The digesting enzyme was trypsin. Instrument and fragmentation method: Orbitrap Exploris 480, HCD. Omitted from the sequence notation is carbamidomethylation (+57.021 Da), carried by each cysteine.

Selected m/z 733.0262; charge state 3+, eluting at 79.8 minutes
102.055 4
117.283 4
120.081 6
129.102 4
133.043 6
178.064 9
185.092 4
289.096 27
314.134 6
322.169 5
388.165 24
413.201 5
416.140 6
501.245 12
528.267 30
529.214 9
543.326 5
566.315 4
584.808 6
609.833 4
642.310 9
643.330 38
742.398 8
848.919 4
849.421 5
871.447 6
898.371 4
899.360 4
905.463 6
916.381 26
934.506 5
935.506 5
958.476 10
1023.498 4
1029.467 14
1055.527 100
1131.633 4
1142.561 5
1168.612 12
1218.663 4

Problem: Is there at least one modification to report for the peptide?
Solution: Negative.

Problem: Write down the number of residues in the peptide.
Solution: It has 20 residues.

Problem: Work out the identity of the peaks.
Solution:
643.33,y_5
322.17,y_5^2+
742.40,y_6
871.45,y_7
958.48,y_8
1055.53,y_9
528.27,y_9^2+
1168.61,y_10
584.81,y_10^2+
848.92,y_16^2+
905.46,y_17^2+
289.10,b_2
388.17,b_3
501.25,b_4
916.38,b_9
1029.47,b_10
1142.56,b_11
898.37,b_9-H2O
899.36,b_9-NH3
133.04,a_1
185.09,internal PS
314.13,internal PSE
413.20,internal PSEV
102.06,imm(E)
120.08,imm(F)
849.42,y_16^2+ isotope

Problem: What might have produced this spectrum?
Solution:
1. CQVLDGGGEILPSEVPHFSR (confidence 0.99)

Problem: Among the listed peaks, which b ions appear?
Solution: b2, b3, b4, b9, b10 and b11.

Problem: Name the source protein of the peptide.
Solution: Na(+)-translocating NADH-quinone reductase subunit F (nqrF, A0A139L7E4, Bacteroides intestinalis), residues 81 to 100.

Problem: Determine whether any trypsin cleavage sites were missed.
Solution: No site was missed.

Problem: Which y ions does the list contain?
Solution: y5, y6, y7, y8, y9, y10, y16 and y17.